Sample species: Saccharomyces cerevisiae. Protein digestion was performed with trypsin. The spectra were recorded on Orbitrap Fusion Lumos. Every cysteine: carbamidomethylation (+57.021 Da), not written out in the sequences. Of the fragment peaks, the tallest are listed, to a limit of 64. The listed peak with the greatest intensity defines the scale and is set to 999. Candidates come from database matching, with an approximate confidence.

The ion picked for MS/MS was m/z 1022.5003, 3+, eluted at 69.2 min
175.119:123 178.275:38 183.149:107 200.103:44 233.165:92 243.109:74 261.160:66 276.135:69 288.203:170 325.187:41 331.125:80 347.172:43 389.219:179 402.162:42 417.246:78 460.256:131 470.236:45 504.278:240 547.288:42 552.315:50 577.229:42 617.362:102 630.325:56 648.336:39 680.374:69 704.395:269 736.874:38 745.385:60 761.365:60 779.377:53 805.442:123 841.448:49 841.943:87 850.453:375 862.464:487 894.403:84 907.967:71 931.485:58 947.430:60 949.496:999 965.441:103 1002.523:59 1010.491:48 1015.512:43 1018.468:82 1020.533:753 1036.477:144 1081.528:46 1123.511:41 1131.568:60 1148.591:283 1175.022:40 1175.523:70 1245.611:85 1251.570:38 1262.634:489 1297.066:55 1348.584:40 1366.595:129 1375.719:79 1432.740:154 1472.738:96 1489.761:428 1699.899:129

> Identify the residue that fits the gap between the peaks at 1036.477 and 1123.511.
The separation is 87.034, consistent with serine (S) at residue mass 87.032.

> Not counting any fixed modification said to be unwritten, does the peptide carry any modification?
No.

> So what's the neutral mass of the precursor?
Using (m/z − 1.00728) × 3, the mass is 3064.479 Da.

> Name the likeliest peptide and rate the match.
LFQASTMDAASQDPIGGLNQASGTSLSEIR, probability 99%

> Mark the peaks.
175.119: y1, 200.103: int(QA), 233.165: a2, 243.109: int(NQ), 261.160: b2, 276.135: int(FQ), 288.203: y2, 325.187: int(PIGG), 331.125: int(SQD), 347.172: int(FQA), 389.219: b3, 402.162: int(ASQD), 417.246: y3, 460.256: b4, 504.278: y4, 547.288: b5, 552.315: int(PIGGLN), 617.362: y5, 630.325: b6-18, 648.336: b6, 704.395: y6, 736.874: y15-17^2, 745.385: y15^2, 761.365: b7-18, 779.377: b7, 805.442: y7, 841.448: y17-18^2, 841.943: y17-17^2, 850.453: y17^2, 862.464: y8, 894.403: b8, 907.967: y18^2, 931.485: y9-18, 947.430: b9-18, 949.496: y9, 965.441: b9, 1002.523: y10-18, 1015.512: y20^2, 1018.468: b10-18, 1020.533: y10, 1036.477: b10, 1123.511: b11, 1131.568: y11-17, 1148.591: y11, 1245.611: y12-17, 1251.570: b12, 1262.634: y12, 1348.584: b13-18, 1366.595: b13, 1375.719: y13, 1432.740: y14, 1472.738: y15-17, 1489.761: y15, 1699.899: y17